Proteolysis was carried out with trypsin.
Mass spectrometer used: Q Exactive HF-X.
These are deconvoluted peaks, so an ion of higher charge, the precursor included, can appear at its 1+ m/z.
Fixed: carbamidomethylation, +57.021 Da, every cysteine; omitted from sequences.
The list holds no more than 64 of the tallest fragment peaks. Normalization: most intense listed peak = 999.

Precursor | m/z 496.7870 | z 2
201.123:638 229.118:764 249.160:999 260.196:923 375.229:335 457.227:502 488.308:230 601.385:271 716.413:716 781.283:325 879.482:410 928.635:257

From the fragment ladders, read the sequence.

Taking the precursor at m/z 496.7870 with its charge of 2+, we get a neutral mass of 991.559 Da.

y ladder, read from the C-terminal end, beginning with water plus a proton (19.018):
y2 260.196: +241.178 = a gap that fits K + L/I (order open)
y3 375.229: +115.033 = D
y4 488.308: +113.079 = L/I
y5 601.385: +113.077 = L/I
y6 716.413: +115.028 = D
y7 879.482: +163.069 = Y
How far from the last y ion to MH+? 113.08 = L/I

What the steps support is LYDLLD(241.178 Da); they leave the rest open. Each L may be isoleucine.

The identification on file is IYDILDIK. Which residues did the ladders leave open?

241.178: IK, 241.179 by calculation
The whole peptide comes to 991.559 Da, against 991.559 measured.

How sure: high, 99%
Fragment annotation: 260.196 y2, 375.229 y3, 488.308 y4, 601.385 y5, 716.413 y6, 879.482 y7, 249.160 a2, 201.123 DI-28 internal, 229.118 DI internal, 457.227 DILD internal